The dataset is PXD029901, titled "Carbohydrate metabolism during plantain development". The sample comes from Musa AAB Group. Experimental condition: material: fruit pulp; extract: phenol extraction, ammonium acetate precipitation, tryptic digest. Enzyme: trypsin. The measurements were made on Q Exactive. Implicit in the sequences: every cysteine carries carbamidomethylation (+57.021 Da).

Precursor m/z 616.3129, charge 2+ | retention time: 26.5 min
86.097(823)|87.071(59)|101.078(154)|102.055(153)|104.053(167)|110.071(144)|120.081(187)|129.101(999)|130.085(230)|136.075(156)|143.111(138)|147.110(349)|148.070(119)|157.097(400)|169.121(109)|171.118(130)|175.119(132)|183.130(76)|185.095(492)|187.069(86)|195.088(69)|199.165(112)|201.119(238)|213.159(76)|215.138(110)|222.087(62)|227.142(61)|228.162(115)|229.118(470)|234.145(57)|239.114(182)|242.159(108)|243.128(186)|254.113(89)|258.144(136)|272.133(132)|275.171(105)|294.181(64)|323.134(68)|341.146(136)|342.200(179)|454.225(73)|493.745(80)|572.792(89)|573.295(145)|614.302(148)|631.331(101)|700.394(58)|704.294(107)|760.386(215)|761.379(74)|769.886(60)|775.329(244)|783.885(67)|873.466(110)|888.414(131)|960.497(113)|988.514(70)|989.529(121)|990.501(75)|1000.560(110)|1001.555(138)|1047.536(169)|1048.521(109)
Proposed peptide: SPSSIEQDIQK, firm
Elemental formula: C51H86N14O21
Theoretical neutral mass: 1230.6092 Da
Mass error: +1.7 ppm
Bonds covered: 8 of 10
Protein: Glutathione peroxidase (GSMUA_259970.1, A0A804J207)
Observed mass: 1230.611 Da
Explained peaks:
86.097(823) (imm(L/I))|87.071(59) (?)|101.078(154) (?)|102.055(153) (imm(E))|104.053(167) (?)|110.071(144) (?)|120.081(187) (?)|129.101(999) (y1-H2O+)|130.085(230) (y1-NH3+)|136.075(156) (?)|143.111(138) (?)|147.110(349) (y1+)|148.070(119) (?)|157.097(400) (a2+)|169.121(109) (?)|171.118(130) (?)|175.119(132) (?)|183.130(76) (?)|185.095(492) (b2+)|187.069(86) (?)|195.088(69) (?)|199.165(112) (?)|201.119(238) (?)|213.159(76) (?)|215.138(110) (?)|222.087(62) (?)|227.142(61) (?)|228.162(115) (?)|229.118(470) (?)|234.145(57) (?)|239.114(182) (?)|242.159(108) (?)|243.128(186) (?)|254.113(89) (b3-H2O+)|258.144(136) (y2-NH3+)|272.133(132) (?)|275.171(105) (y2+)|294.181(64) (?)|323.134(68) (?)|341.146(136) (b4-H2O+)|342.200(179) (?)|454.225(73) (b5-H2O+)|493.745(80) (?)|572.792(89) (y10++)|573.295(145) (?)|614.302(148) (?)|631.331(101) (y5+)|700.394(58) (?)|704.294(107) (?)|760.386(215) (y6+)|761.379(74) (?)|769.886(60) (?)|775.329(244) (?)|783.885(67) (?)|873.466(110) (y7+)|888.414(131) (?)|960.497(113) (y8+)|988.514(70) (?)|989.529(121) (?)|990.501(75) (?)|1000.560(110) (?)|1001.555(138) (?)|1047.536(169) (y9+)|1048.521(109) (?)